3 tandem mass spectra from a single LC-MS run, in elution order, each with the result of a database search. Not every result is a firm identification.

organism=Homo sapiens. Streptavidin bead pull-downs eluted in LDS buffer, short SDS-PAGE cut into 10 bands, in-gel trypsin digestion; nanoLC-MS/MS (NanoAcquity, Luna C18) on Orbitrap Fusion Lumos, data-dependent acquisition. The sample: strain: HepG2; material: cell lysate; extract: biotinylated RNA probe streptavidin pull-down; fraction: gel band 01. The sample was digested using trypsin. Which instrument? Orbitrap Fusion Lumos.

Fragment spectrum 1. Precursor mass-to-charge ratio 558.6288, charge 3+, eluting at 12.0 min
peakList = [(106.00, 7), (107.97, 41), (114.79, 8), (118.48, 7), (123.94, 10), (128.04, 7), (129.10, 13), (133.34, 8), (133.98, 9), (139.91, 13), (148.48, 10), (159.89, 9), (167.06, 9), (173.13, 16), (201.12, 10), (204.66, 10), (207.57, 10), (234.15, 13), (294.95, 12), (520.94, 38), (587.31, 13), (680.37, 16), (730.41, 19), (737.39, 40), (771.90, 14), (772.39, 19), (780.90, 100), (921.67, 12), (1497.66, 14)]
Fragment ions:
234.15	y2 +SK
730.41	y7
587.31	y11++
737.39	y14++ +DGK
780.90	y15++ +S
520.94	y15+++
201.12	b2 +IS
129.10	y1-H2O
771.90	y15-H2O++
772.39	y15-NH3++
173.13	a2
Proposed peptide: ISDGKKQ[+0.9840]EGPATQVSK
ID confidence: 80%

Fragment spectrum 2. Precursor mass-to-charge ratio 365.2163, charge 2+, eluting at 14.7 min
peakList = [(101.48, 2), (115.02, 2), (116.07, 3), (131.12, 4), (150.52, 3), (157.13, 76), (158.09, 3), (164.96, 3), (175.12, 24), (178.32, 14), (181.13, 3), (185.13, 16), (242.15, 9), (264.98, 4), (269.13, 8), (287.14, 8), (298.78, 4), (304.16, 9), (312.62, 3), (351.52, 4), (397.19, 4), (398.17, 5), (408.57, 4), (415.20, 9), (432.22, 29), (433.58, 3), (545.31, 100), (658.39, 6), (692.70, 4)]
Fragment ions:
175.12	y1 +R
304.16	y2 +E
545.31	y5 +AAV
658.39	y6 +L
185.13	b2 +AL
158.09	y1-NH3
287.14	y2-NH3
157.13	a2
242.15	int(AAV)
Proposed peptide: ALAAVER
ID confidence: 60%

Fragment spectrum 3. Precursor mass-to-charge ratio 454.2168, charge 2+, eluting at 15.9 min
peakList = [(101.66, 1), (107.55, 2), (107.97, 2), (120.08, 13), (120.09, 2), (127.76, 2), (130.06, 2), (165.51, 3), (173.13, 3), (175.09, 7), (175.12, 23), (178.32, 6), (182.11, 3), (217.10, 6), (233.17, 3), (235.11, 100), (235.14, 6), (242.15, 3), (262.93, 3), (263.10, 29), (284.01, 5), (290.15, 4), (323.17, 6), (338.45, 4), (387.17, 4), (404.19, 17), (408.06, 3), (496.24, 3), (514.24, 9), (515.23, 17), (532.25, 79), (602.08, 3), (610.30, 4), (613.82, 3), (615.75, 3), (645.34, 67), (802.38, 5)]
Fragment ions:
175.12	y1 +R
290.15	y2 +D
404.19	y3 +N
532.25	y4 +Q
645.34	y5 +I
323.17	y5++
263.10	b2 +DF
387.17	y3-NH3
514.24	y4-H2O
515.23	y4-NH3
235.11	a2
242.15	int(IQ)
120.08	Imm-F
Proposed peptide: DFIQNDR
ID confidence: 99%
Mass error: -0.5 ppm